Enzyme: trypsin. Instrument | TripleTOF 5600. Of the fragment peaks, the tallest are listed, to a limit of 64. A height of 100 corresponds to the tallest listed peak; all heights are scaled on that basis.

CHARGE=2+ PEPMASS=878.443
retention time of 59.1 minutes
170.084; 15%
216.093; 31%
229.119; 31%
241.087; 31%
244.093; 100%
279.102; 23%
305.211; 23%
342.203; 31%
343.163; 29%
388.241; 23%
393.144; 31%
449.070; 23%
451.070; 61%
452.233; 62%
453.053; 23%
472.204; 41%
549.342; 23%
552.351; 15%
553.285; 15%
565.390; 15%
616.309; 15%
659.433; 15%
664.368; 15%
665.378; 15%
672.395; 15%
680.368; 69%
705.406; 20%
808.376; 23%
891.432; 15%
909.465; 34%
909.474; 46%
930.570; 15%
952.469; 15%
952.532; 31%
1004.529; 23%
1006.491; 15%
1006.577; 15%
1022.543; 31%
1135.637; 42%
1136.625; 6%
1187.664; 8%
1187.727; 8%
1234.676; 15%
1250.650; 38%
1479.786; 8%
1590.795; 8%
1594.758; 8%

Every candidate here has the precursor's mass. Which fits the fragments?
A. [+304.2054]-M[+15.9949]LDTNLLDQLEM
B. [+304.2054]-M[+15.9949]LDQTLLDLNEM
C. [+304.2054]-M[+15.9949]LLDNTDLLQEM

Option B: [+304.2054]-M[+15.9949]LDQTLLDLNEM. The b and y ion matches total 2 for A, 7 for B and 1 for C.

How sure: 0.99
Explained peaks:
279.102	y2
305.211	whole tag
342.203	internal-LLD
343.163	internal-DLN
393.144	y3
472.204	internal-DLNE
680.368	b3
909.465	b5
1004.529	b6-H2O
1022.543	b6
1135.637	b7
1250.650	b8